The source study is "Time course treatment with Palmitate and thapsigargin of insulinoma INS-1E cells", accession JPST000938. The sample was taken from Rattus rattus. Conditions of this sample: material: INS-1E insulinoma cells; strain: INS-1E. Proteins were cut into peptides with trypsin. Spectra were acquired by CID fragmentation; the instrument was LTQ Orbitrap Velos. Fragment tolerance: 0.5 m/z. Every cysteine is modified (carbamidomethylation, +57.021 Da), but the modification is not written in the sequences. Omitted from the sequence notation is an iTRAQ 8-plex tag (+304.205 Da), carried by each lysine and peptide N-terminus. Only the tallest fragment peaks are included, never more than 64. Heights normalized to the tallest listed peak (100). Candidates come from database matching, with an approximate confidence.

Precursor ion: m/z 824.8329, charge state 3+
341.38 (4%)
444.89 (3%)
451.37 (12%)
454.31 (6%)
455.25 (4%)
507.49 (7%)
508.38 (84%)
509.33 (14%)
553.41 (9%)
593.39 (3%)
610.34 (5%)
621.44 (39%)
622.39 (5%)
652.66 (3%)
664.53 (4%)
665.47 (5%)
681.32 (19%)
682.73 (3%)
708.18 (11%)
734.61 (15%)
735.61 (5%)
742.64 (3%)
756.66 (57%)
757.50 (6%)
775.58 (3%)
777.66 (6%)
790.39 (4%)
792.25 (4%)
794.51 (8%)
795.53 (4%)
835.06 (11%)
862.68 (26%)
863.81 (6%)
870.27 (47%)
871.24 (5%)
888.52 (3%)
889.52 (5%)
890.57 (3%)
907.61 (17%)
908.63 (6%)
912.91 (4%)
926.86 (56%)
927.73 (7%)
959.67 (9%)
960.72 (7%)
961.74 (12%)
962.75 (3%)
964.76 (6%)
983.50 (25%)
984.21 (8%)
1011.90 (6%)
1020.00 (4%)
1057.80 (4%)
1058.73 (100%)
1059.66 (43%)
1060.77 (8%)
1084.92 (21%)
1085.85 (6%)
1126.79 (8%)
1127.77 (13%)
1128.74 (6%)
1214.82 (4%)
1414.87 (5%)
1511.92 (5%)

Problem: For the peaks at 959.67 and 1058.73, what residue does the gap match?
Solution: The peaks are 99.06 apart, matching valine (V) with residue mass 99.07.

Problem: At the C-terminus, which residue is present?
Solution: K, lysine.

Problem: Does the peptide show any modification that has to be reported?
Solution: Negative.

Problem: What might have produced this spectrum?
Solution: ELVEIAVPENLVGAILGK (confidence 0.99)

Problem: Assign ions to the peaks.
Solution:
m/z 451.37: y1
m/z 508.38: y2
m/z 509.33: y2 isotope
m/z 621.44: y3
m/z 622.39: y3 isotope
m/z 708.18: y11++
m/z 734.61: y4
m/z 735.61: y4 isotope
m/z 756.66: b11++
m/z 775.58: b4
m/z 862.68: y6
m/z 863.81: y6 isotope
m/z 870.27: b14++
m/z 888.52: b5
m/z 926.86: b15++
m/z 959.67: b6
m/z 960.72: b6 isotope
m/z 961.74: y7
m/z 962.75: y7 isotope
m/z 983.50: b16++
m/z 1057.80: y8-NH3
m/z 1058.73: b7
m/z 1059.66: b7 isotope
m/z 1127.77: a8
m/z 1414.87: y11
m/z 1511.92: b11

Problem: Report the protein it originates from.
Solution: NOVA alternative splicing regulator 2 (Nova2, F1M4H5, Rattus norvegicus), residues 471 to 488.

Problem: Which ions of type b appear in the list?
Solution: b4, b5, b6, b7, b11, b14, b15 and b16.

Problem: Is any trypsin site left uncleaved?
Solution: No.

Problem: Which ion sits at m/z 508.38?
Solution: m/z 508.38, ion y2, the last 2 residues (GK), charge 1+.